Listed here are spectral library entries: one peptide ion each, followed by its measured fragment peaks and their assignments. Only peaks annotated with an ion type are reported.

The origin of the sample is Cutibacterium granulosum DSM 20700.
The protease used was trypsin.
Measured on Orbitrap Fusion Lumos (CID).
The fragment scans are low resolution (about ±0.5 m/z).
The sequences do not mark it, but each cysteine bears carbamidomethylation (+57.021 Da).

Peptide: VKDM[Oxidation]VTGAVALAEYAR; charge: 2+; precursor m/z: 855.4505
BEGIN PEAKS
(1121.69, 100.00) <y(11)>
(1020.60, 71.96) <y(10)>
(793.49, 66.53) <y(7)>
(892.50, 54.04) <y(8)>
(1122.69, 45.08) <y(11) iso1>
(609.39, 44.29) <y(5)>
(722.41, 42.46) <y(6)>
(409.34, 39.81) <y(3)>
(1482.86, 31.92) <y(14)>
(1220.69, 31.13) <y(12)>
(917.56, 24.74) <b(9)>
(538.29, 23.36) <y(4)>
(893.57, 23.04) <y(8) iso1>
(988.62, 20.15) <b(10)>
(818.44, 19.42) <b(8)>
(1483.86, 18.40) <y(14) iso1>
(1021.73, 17.54) <y(10) iso1>
(589.29, 17.13) <b(5)>
END PEAKS
How sure: 0.99

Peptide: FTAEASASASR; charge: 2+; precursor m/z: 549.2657
BEGIN PEAKS
(578.28, 100.00) <y(6)>
(649.32, 99.76) <y(7)>
(849.50, 92.48) <y(9)>
(420.18, 67.77) <y(4)>
(778.33, 60.60) <y(8)>
(520.14, 50.39) <b(5)>
(540.54, 47.66) <prec-H2O(2+)>
(850.54, 45.48) <y(9) iso1>
(491.27, 41.36) <y(5)>
(249.08, 40.50) <b(2)>
(302.14, 32.79) <b(3)-H2O>
(449.20, 32.57) <b(4)>
(333.18, 30.18) <y(3)>
(579.36, 25.00) <y(6) iso1>
(221.20, 21.46) <a(2)>
(502.18, 20.20) <b(5)-H2O>
(431.23, 19.32) <b(4)-H2O>
(660.37, 19.30) <b(7)-H2O>
(492.18, 17.80) <y(5) iso1>
(678.31, 17.27) <b(7)>
(607.25, 16.00) <b(6)>
(650.40, 15.97) <y(7) iso1>
(589.23, 15.49) <b(6)-H2O>
(779.43, 14.60) <y(8) iso1>
(421.15, 14.33) <y(4) iso1>
(231.07, 13.92) <b(2)-H2O>
(262.11, 13.40) <y(2)>
(765.47, 12.13) <b(8)>
(661.34, 10.66) <b(7)-H2O iso1>
(425.40, 10.41) <y(9)(2+)>
END PEAKS
How sure: 0.99

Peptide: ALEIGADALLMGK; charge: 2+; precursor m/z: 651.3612
BEGIN PEAKS
(875.52, 100.00) <y(9)>
(988.63, 47.00) <y(10)>
(314.19, 43.75) <b(3)>
(448.26, 39.75) <y(4)>
(876.53, 35.11) <y(9) iso1>
(818.49, 32.28) <y(8)>
(335.20, 32.20) <y(3)>
(427.26, 30.52) <b(4)>
(967.64, 26.78) <b(10)>
(1098.66, 23.29) <b(11)>
(747.45, 23.03) <y(7)>
(989.61, 21.75) <y(10) iso1>
(854.47, 21.67) <b(9)>
(642.62, 20.89) <prec-H2O(2+)>
(555.35, 17.09) <b(6)>
(204.17, 14.47) <y(2)>
(1117.66, 13.12) <y(11)>
(559.34, 12.57) <y(11)(2+)>
(484.42, 11.22) <b(5)>
(855.52, 10.55) <b(9) iso1>
(632.45, 10.44) <y(6)>
(741.41, 10.34) <b(8)>
(561.40, 10.01) <y(5)>
(399.27, 9.05) <a(4)>
(1118.63, 7.51) <y(11) iso1>
(449.30, 6.96) <y(4) iso1>
(968.66, 6.64) <b(10) iso1>
(748.31, 6.60) <y(7) iso1>
(819.47, 6.57) <y(8) iso1>
(185.12, 6.54) <b(2)>
END PEAKS
How sure: 0.99

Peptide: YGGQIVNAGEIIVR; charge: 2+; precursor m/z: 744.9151
BEGIN PEAKS
(970.65, 100.00) <y(9)>
(871.53, 70.80) <y(8)>
(686.49, 59.81) <y(6)>
(971.62, 27.03) <y(9) iso1>
(618.44, 26.61) <b(6)>
(687.58, 26.32) <y(6) iso1>
(872.49, 26.12) <y(8) iso1>
(757.49, 24.79) <y(7)>
(500.36, 20.20) <y(4)>
(601.30, 16.71) <b(6)-NH3>
(519.29, 16.69) <b(5)>
(406.21, 15.81) <b(4)>
(387.28, 15.26) <y(3)>
(786.48, 14.28) <b(8)-NH3>
(803.48, 14.05) <b(8)>
(732.50, 12.71) <b(7)>
(629.44, 11.99) <y(5)>
(491.20, 11.53) <a(5)>
(715.47, 11.10) <b(7)-NH3>
END PEAKS
How sure: 0.99

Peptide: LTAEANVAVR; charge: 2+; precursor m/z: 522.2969
BEGIN PEAKS
(829.49, 100.00) <y(8)>
(513.50, 63.96) <prec-H2O(2+)>
(629.43, 36.38) <y(6)>
(830.49, 35.35) <y(8) iso1>
(345.23, 32.54) <y(3)>
(215.12, 30.83) <b(2)>
(558.37, 30.52) <y(5)>
(415.27, 29.98) <b(4)>
(758.44, 27.91) <y(7)>
(274.18, 19.42) <y(2)>
(268.17, 14.89) <b(3)-H2O>
(630.40, 13.85) <y(6) iso1>
(187.12, 12.47) <a(2)>
(486.24, 12.10) <b(5)>
(175.08, 10.43) <y(1)>
(682.38, 10.17) <b(7)-NH3>
(699.41, 9.64) <b(7)>
(770.46, 9.17) <b(8)>
(869.50, 8.62) <b(9)>
(444.33, 8.32) <y(4)>
(759.40, 7.77) <y(7) iso1>
(465.87, 7.56) <y(9)(2+)>
(197.10, 7.29) <b(2)-H2O>
(559.35, 6.63) <y(5) iso1>
(930.55, 6.08) <y(9)>
(468.31, 5.88) <b(5)-H2O>
(583.40, 4.63) <b(6)-NH3>
(931.51, 4.01) <y(9) iso1>
(753.40, 4.00) <b(8)-NH3>
(851.57, 3.92) <b(9)-H2O>
END PEAKS
How sure: 0.99